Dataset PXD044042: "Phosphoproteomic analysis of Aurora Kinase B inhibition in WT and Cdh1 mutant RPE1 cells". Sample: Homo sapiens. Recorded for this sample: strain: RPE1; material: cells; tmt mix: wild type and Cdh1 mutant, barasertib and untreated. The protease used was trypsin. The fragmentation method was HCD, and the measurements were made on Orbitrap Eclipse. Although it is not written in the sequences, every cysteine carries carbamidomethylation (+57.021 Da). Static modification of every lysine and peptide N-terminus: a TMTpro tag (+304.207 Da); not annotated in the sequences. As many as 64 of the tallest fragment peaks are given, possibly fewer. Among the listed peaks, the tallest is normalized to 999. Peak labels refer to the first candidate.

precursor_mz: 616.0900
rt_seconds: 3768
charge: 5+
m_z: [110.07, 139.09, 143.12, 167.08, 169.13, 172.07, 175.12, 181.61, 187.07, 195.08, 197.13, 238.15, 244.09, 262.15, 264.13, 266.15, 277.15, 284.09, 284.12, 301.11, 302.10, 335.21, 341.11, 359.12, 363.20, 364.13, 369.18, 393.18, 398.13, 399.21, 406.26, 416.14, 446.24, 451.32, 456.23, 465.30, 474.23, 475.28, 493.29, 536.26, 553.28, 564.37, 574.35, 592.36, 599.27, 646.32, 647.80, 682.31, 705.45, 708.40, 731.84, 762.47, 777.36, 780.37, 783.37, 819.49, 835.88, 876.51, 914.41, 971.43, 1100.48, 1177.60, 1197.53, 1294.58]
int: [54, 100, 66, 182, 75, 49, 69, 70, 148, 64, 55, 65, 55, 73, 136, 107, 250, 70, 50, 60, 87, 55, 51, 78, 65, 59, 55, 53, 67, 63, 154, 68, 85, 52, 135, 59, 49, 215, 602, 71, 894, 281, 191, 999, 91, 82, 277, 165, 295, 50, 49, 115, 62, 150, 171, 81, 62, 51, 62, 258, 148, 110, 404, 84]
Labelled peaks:
ion	m/z
y1	175.12
y2	262.15
y3	399.21
y4	456.23
y5	553.28
y5²⁺	277.15
y7	783.37
y8	914.41
y9	971.43
y10	1100.48
y11	1197.53
y11²⁺	599.27
y12	1294.58
y12²⁺	647.80
b1	406.26
b2	493.29
b3	592.36
b4	705.45
b5	762.47
b6	819.49
b7	876.51
b10	1177.60
y5-NH3	536.26
y13-H3PO4²⁺	682.31
y14-H3PO4²⁺	731.84
y15-H3PO4²⁺	780.37
b2-H2O	475.28
b3-H2O	574.35
a2	465.30
a3	564.37
internal-PV-CO	169.13
internal-GGG	172.07
internal-GE	187.07
internal-PV	197.13
internal-GGE	244.09
internal-GED-H2O	284.09
internal-PEG	284.12
internal-GGGE	301.11
internal-GED	302.10
internal-GGED	359.12
internal-PVS[+79.9663]	364.13
H immonium	110.07
Sequence: TSVLGGGEDGIEPVS[+79.9663]PPEGMTEPGHSR
Reliability: firm
PTMs: phosphorylation on S15 | Explained intensity: 82% | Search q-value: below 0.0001